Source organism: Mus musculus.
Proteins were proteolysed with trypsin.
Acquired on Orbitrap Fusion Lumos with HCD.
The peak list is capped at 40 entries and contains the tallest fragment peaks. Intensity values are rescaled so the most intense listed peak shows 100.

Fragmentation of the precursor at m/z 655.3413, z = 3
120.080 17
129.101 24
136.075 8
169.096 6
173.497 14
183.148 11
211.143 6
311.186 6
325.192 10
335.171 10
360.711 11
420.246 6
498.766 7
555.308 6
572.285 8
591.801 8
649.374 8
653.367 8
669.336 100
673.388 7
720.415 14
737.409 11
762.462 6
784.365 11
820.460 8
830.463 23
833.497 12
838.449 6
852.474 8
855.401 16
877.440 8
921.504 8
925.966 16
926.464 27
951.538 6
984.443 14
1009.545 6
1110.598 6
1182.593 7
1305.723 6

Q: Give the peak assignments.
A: [(572.29, "y(4)"), (669.34, "y(5)"), (335.17, "y(5)++"), (784.37, "y(6)"), (855.40, "y(7)"), (984.44, "y(8)"), (877.44, "y(15)++"), (925.97, "y(16)++"), (211.14, "b(2)"), (762.46, "b(7)"), (833.50, "b(8)"), (555.31, "b(10)++"), (183.15, "a(2)"), (649.37, "internal PGRPLQ"), (120.08, "immonium F"), (136.08, "immonium Y"), (926.46, "y(16)++ isotope")]

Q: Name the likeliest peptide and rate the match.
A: LPGRPLQAFEADPFYSR
Confidence in the match: secure, 98%
Probable second peptide in the scan: DQPAFTPSGILTPHALGSR (3+, m/z 655.68): y(7) 737.41, y(8) 838.45, y(9) 951.54, y(13) 1305.72